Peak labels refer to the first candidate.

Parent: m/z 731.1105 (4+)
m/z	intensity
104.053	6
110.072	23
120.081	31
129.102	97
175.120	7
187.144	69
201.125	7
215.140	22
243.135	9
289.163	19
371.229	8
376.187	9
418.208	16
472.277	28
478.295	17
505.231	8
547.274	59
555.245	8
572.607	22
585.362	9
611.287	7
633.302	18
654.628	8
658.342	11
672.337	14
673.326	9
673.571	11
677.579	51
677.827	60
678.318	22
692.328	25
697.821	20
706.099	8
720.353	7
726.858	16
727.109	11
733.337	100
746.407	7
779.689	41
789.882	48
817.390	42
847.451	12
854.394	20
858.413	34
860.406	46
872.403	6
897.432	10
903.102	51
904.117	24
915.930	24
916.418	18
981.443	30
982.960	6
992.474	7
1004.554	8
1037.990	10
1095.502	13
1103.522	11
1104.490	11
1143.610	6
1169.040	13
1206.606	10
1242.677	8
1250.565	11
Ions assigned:
- y1 +R, 175.12
- y2 +N, 289.16
- y3 +E, 418.21
- y9(2+), 547.27
- y11(2+) +GD, 633.30
- y12(2+) +E, 697.82
- y13(2+) +A, 733.34
- y14(2+) +L, 789.88
- y15(2+) +H, 858.41
- y15(3+), 572.61
- y16(2+) +D, 915.93
- y17(2+) +M, 981.44
- y17(3+), 654.63
- y18(2+) +I, 1037.99
- y18(3+), 692.33
- y19(2+) +D, 1095.50
- y20(2+) +F, 1169.04
- y20(3+), 779.69
- y21(3+) +I, 817.39
- y22(3+) +E, 860.41
- y23(3+) +K, 903.10
- y23(4+), 677.58
- b2 +TL, 215.14
- b4 +KE, 472.28
- b5 +I, 585.36
- b7 +FD, 847.45
- b10 +IMD, 1206.61
- b11(2+) +H, 672.34
- a2, 187.14
- prec-NH3(4+), 726.86
- EI internal, 243.14
- LKE internal, 371.23
- IFD internal, 376.19
- EIFD internal, 505.23
- imm. M, 104.05
- imm. H, 110.07
- imm. F, 120.08
- y23(4+) M+1, 677.83
- prec-NH3(4+) M+1, 727.11
Proposed sequence: TLKEIFDIMDHLAEGDFSVRADENR
Est. probability: 99%
Chemical formula: C126H197N35O43S | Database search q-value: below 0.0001 | Species: Methanococcus maripaludis | Order taken from the database: T1-L2, G15-D16, F17-D22

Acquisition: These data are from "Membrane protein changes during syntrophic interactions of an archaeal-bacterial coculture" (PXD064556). Organisms in this study: Nitratidesulfovibrio vulgaris str. Hildenborough and Methanococcus maripaludis S2. Sample details: treatment: monoculture; material: whole cells; medium: CCMA medium, anaerobic, 37 °C; time: stationary phase. Proteolysis: trypsin. Instrument and fragmentation method: Orbitrap Exploris 480, HCD.